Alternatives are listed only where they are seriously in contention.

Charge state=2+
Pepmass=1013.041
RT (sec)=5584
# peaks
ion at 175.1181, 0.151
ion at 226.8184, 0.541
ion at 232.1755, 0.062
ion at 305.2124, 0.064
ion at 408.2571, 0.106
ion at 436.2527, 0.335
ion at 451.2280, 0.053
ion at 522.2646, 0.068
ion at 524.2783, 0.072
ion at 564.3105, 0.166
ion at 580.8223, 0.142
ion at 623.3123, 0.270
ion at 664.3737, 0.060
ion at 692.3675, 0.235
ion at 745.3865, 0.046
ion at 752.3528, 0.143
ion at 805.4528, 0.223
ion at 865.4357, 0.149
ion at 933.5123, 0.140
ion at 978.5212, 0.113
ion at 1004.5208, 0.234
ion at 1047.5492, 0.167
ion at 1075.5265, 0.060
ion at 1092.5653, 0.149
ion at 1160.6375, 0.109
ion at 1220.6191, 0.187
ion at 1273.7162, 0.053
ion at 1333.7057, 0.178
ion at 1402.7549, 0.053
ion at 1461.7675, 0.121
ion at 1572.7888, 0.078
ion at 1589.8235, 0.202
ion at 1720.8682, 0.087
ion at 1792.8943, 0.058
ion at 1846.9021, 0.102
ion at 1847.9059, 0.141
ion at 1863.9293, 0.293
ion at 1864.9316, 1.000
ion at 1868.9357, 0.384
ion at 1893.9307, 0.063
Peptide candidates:
  [+304.2071]-MQQLQNIIETAFER [99%]
Chemical formula: C82[13C]7H146N22[15N]2O27S | Measured neutral mass: 2024.067 Da | Order not fixed by the main ion series: F12-E13
Peaks accounted for: 436.2527: b1+ | 623.3123: y5+ | 692.3675: b3+ | 1004.5208: parent-NH3++ | 805.4528: b4+ | 1589.8235: y13+ | 1220.6191: y10+ | 1333.7057: y11+ | 1047.5492: b6+ | 564.3105: b2+ | 175.1181: y1+ | 1092.5653: y9+ | 865.4357: y7+ | 752.3528: y6+ | 933.5123: b5+ | 1461.7675: y12+ | 978.5212: y8+ | 1160.6375: b7+ | 408.2571: a1+ | 1572.7888: y13-NH3+ | 522.2646: y4+ | 305.2124: whole tag | 664.3737: a3+ | 1075.5265: y9-NH3+ | 1273.7162: b8+ | 1402.7549: b9+ | 451.2280: y3+

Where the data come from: The peptides result from digestion with trypsin. Instrument | Orbitrap Fusion Lumos.